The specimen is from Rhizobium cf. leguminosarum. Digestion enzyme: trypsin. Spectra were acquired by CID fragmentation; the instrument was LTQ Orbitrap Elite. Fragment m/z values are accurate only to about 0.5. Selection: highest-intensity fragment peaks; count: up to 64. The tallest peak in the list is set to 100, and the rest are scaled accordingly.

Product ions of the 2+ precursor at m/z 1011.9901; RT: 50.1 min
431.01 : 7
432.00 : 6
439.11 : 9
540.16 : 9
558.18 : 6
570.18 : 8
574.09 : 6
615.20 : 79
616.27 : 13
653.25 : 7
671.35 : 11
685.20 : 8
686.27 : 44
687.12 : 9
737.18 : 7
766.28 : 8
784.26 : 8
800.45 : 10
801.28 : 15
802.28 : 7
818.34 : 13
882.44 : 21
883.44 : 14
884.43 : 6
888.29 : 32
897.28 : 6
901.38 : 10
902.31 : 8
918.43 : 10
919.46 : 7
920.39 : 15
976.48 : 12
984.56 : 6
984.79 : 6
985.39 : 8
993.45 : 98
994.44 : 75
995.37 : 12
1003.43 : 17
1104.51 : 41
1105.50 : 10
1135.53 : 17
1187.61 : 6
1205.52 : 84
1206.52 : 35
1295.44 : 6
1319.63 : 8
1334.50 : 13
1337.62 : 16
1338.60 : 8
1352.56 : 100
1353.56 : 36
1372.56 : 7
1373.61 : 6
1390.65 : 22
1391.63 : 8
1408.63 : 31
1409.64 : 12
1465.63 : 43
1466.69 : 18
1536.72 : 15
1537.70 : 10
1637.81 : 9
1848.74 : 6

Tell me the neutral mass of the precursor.
It comes to 2021.966 Da, via (m/z − 1.00728) × 2.

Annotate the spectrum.
615.20: y5, 686.27: y6 +A, 888.29: y8 +SD, 1104.51: y10 +TD, 1205.52: y11 +T, 1352.56: y12 +F, 1465.63: y13 +L, 1536.72: y14 +A, 1637.81: y15 +T, 558.18: b6, 671.35: b7 +L, 818.34: b8 +F, 919.46: b9 +T, 1135.53: b11 +TD, 1337.62: b13 +SD, 1408.63: b14 +A, 1848.74: b18, 784.26: y7-NH3, 985.39: y9-H2O, 1187.61: y11-H2O, 1334.50: y12-H2O, 540.16: b6-H2O, 653.25: b7-H2O, 800.45: b8-H2O, 901.38: b9-H2O, 1319.63: b13-H2O, 1390.65: b14-H2O, 801.28: y7 or b8-NH3, 616.27: y5 M+1, 687.12: y6 M+1, 1105.50: y10 M+1, 1206.52: y11 M+1, 1338.60: b13 M+1, 1353.56: y12 M+1, 1409.64: b14 M+1, 1466.69: y13 M+1, 1537.70: y14 M+1

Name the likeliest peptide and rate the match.
IGSQTALFTTDSDAPQTNR [0.99]

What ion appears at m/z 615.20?
m/z 615.20: y5, the last 5 residues (PQTNR), charge 1+.

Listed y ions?
y5, y6, y8, y10, y11, y12, y13, y14 and y15.